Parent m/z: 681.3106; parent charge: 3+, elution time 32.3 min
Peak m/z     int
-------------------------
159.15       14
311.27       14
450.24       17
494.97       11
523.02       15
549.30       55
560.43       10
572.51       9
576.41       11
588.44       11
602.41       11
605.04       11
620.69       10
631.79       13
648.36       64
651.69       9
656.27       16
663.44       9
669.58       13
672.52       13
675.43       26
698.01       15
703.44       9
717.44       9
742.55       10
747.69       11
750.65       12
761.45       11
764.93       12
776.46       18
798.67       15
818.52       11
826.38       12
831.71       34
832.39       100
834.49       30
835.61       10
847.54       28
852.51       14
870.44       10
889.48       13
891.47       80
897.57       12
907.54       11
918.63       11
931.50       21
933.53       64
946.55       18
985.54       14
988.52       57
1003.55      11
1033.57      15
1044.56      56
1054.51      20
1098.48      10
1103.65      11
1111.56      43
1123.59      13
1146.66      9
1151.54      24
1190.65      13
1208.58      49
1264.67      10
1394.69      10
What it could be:
* AGRPGYDDVGYGWVVC[Carbamidomethyl]DR, 99%
Modifications: carbamidomethylation on C16; Chemical formula: C89H128N26O28S; Theoretical neutral mass: 2040.9112 Da; Mass error: -0.6 ppm; Bond coverage: 10 of 17; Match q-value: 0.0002; Measured neutral mass: 2040.910 Da; Order not fixed by the main ion series: A1-Y6, C16-R18
Annotation:
450.24 → y3+
549.30 → y4+
648.36 → y5+
834.49 → y6+
891.47 → y7+
1054.51 → y8+
1111.56 → y9+
663.44 → y11++
602.41 → b6+
717.44 → b7+
832.39 → b8+
931.50 → b9+
988.52 → b10+
494.97 → b10++
1151.54 → b11+
576.41 → b11++
1208.58 → b12+
605.04 → b12++
1394.69 → b13+
698.01 → b13++
747.69 → b14++
870.44 → y15-H2O++
675.43 → parent-H2O+++
159.15 → immonium W
835.61 → y6+ 13C

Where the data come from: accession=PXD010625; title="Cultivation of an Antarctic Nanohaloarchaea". The study cultivates the Antarctic nanohaloarchaeon Candidatus Nanohaloarchaeum antarcticus and shows it depends on the haloarchaeal host Halorubrum lacusprofundi. Proteomics of an enrichment co-culture rich in the nanohaloarchaeon assessed its metabolic pathways and the very large SPEARE protein. Protein from one culture was separated by gel electrophoresis into molecular-weight slices, and each slice was analysed. Proteins were digested with trypsin. Instrument used: Orbitrap Fusion Lumos. MS2 resolution: low (0.5 m/z tolerance).